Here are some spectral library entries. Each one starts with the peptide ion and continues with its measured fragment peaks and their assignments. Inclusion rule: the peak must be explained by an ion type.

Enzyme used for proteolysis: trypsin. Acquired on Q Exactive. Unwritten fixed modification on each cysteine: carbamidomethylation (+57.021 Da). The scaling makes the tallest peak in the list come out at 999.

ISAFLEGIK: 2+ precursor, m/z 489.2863
102.06 / 83 (imm. E)
120.08 / 999 (imm. F)
129.10 / 484 (y1-H2O)
130.09 / 256 (y1-NH3)
147.11 / 482 (y1)
159.08 / 60 (internal SA)
173.13 / 490 (a2)
183.11 / 274 (b2-H2O)
187.07 / 74 (internal EG)
191.12 / 96 (internal AF-CO)
201.12 / 233 (b2)
215.14 / 39 (internal LE-CO)
219.11 / 178 (internal AF)
233.16 / 101 (internal FL-CO)
243.13 / 158 (internal LE)
254.15 / 145 (b3-H2O)
260.20 / 132 (y2)
261.16 / 176 (internal FL)
300.16 / 254 (internal LEG)
306.14 / 336 (internal SAF)
317.22 / 563 (y3)
332.20 / 43 (internal AFL)
390.20 / 37 (internal FLE)
419.23 / 65 (b4)
428.25 / 162 (y4-H2O)
446.26 / 244 (y4)
559.34 / 266 (y5)
706.41 / 296 (y6)
777.45 / 399 (y7)
864.48 / 767 (y8)
Conf.: 0.99

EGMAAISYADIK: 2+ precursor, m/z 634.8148
102.06 / 56 (a1)
104.05 / 422 (imm. M)
129.10 / 127 (y1-H2O)
130.09 / 73 (y1-NH3)
136.08 / 116 (imm. Y)
147.11 / 179 (y1)
157.13 / 47 (internal AI-CO)
159.08 / 50 (a2)
169.06 / 125 (b2-H2O)
175.09 / 51 (internal MA-CO)
185.13 / 37 (internal AI)
187.07 / 360 (b2)
189.07 / 43 (internal GM)
201.12 / 63 (internal IS)
203.09 / 47 (internal MA)
223.11 / 64 (internal SY-CO)
251.10 / 134 (internal SY)
260.11 / 58 (internal GMA)
260.20 / 369 (y2)
272.16 / 45 (internal AIS)
274.12 / 54 (internal MAA)
290.12 / 37 (a3)
300.10 / 659 (b3-H2O)
300.16 / 32 (internal ADI)
318.11 / 175 (b3)
322.14 / 64 (internal SYA)
343.20 / 34 (internal AAIS)
350.14 / 160 (internal YAD)
371.14 / 606 (b4-H2O)
375.22 / 163 (y3)
389.15 / 41 (b4)
435.22 / 50 (internal AISY)
437.17 / 394 (internal SYAD)
442.18 / 217 (b5-H2O)
446.26 / 190 (y4)
460.19 / 53 (b5)
609.33 / 281 (y5)
678.35 / 35 (y6-H2O)
696.36 / 999 (y6)
809.44 / 657 (y7)
880.48 / 552 (y8)
951.52 / 463 (y9)
1082.55 / 68 (y10)
Conf.: 0.99